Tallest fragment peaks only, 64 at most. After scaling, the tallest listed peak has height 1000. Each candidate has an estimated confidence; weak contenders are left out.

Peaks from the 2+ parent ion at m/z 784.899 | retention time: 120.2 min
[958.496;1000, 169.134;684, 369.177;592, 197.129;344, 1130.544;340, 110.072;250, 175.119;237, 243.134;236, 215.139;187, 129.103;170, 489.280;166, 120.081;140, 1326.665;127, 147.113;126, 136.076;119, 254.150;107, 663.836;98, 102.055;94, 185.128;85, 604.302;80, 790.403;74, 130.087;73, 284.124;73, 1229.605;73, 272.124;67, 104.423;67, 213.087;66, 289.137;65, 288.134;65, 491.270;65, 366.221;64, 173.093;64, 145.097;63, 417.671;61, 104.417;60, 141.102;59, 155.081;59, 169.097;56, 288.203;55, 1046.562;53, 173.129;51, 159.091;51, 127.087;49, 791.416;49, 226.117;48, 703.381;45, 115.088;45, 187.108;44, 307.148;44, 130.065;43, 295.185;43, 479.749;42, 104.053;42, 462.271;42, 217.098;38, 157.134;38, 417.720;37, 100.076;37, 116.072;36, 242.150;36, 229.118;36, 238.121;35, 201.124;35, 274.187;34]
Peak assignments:
- y1, 175.119
- y2, 274.187
- y4, 489.280
- y5, 604.302
- y6, 703.381
- y7, 790.403
- y9, 958.496
- y9²⁺, 479.749
- y11, 1130.544
- y12, 1229.605
- y13, 1326.665
- y13²⁺, 663.836
- b2, 243.134
- a2, 215.139
- internal-PVG, 254.150
- internal-VGD, 272.124
- internal-DPA, 284.124
- internal-PVGD, 369.177
- imm. E, 102.055
Peptide candidates:
1. IEPVGDPASVDNTVR, 99%
Mods: none; Formula: C66H109N19O25; Intensity explained: 49%; Cleavages seen: 10 of 14; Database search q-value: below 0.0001; Protein's organism: Bordetella bronchiseptica; Stretches of unproven order: I1-E2, G5-D6, P7-A8, N12-T13

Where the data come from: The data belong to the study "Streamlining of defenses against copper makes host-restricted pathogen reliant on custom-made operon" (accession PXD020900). The biological material was derived from Bordetella bronchiseptica. Conditions of this sample: material: cells; medium: Stainer-Scholte medium. The digestion used trypsin. Mass spectrometer: Q Exactive.